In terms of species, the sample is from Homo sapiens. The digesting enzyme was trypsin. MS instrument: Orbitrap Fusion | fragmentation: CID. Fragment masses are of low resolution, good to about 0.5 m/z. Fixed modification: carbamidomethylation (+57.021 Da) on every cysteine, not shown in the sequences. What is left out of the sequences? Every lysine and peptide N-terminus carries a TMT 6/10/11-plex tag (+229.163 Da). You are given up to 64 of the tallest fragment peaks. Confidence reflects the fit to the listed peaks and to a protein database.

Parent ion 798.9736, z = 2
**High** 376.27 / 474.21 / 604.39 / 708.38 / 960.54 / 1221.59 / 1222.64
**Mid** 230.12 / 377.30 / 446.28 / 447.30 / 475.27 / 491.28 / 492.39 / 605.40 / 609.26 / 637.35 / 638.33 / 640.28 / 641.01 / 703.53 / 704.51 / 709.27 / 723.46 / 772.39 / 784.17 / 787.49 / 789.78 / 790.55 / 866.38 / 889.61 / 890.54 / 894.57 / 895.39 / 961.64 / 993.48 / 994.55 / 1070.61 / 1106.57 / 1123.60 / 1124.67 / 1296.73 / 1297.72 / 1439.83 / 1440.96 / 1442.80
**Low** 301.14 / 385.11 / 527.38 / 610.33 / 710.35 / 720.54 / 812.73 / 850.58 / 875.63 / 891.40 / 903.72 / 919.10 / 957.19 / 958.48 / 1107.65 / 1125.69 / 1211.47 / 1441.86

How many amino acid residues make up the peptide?
Residues: 10.

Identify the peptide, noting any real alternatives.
{"APELFSYIAK": "99%"}

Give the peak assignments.
b1	301.14
y1	376.27
y1+i	377.30
b3	527.38
b4	640.28
y4	723.46
b5	787.49
parent-H2O²⁺	789.78
y7	1070.61
b9	1221.59
y9	1296.73